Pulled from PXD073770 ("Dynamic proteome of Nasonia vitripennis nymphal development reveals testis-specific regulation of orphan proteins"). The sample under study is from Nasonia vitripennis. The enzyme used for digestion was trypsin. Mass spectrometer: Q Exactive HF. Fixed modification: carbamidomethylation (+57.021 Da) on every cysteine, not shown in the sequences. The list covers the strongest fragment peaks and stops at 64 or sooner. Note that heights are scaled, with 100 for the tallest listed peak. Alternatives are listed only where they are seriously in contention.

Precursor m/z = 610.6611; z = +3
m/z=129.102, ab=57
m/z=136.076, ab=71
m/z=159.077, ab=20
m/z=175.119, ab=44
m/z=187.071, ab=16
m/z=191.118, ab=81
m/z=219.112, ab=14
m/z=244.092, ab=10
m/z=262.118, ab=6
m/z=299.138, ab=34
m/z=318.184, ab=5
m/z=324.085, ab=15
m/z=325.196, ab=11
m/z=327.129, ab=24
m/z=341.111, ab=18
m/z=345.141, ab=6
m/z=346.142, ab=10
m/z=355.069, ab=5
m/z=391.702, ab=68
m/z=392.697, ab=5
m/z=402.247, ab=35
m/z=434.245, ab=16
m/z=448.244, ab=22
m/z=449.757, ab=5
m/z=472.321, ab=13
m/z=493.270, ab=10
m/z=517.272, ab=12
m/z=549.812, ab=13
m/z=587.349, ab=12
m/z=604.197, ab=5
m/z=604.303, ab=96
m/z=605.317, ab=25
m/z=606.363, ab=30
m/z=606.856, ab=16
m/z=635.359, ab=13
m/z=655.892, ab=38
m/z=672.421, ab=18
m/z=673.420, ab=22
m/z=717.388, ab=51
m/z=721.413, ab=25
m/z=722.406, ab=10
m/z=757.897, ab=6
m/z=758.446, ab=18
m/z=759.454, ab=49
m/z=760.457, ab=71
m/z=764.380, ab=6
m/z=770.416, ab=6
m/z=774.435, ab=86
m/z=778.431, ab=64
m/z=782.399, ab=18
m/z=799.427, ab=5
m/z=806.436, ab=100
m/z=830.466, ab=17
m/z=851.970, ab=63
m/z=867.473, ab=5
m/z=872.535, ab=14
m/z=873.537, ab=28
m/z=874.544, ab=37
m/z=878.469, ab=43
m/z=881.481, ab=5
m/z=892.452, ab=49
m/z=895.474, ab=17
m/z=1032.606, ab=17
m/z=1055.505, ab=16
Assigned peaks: [(175.119, "y1 +R"), (402.247, "y3 +IN"), (517.272, "y4 +D"), (604.303, "y5 +S"), (717.388, "y6 +L"), (830.466, "y7 +L"), (757.897, "y13²⁺"), (806.436, "y14²⁺ +P"), (219.112, "b2 +AF"), (774.435, "y14-CH4SO²⁺"), (721.413, "b7-H2O"), (722.406, "b7-NH3"), (605.317, "b11-NH3²⁺"), (191.118, "a2"), (325.196, "internal PAR"), (635.359, "internal PARPVN")]
Matches:
- AFPARPVNM(ox)LLSDINR, probability 0.99
PTMs: oxidation on M9
Mass error: -0.2 ppm
Intensity explained: 36%
Backbone bonds with an ion: 8 of 15
Protein match: Tyrosinase copper-binding domain-containing protein (100116823, A0A7M6UVN2)
Position in protein: 280-295
Species: Nasonia vitripennis